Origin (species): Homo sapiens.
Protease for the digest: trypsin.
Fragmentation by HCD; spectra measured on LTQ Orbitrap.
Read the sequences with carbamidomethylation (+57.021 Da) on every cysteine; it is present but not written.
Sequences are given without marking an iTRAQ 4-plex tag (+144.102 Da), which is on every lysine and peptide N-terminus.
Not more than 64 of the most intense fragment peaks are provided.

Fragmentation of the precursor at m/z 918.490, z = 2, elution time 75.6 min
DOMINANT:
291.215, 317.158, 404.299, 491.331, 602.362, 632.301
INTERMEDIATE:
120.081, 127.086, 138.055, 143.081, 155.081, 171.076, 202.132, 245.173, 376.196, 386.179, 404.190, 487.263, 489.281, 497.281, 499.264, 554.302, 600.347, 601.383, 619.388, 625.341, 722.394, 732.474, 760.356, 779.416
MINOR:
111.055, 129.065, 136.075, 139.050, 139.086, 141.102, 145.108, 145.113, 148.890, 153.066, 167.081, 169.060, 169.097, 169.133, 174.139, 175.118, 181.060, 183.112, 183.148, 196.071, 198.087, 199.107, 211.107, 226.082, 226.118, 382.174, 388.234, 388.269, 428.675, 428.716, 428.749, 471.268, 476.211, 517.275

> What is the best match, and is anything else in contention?
GDSIDQCALIQSIK
Posterior probability: 0.99

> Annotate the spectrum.
291.215 [y1] | 632.301 [b5] | 491.331 [y3] | 317.158 [b2] | 404.299 [y2] | 602.362 [y4-NH3] | 404.190 [b3] | 386.179 [b3-H2O] | 732.474 [y5] | 499.264 [b4-H2O] | 619.388 [y4] | 489.281 [a4] | 601.383 [y4-H2O] | 202.132 [b1] | 376.196 [a3] | 760.356 [b6] | 145.108 [intact tag] | 517.275 [b4] | 174.139 [a1]

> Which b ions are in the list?
b1, b2, b3, b4, b5 and b6.

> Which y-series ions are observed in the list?
y1, y2, y3, y4 and y5.

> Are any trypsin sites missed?
The peptide contains none.

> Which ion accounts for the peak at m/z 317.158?
Ion b2 is the peak at m/z 317.158: the first 2 residues (GD), charge 1+.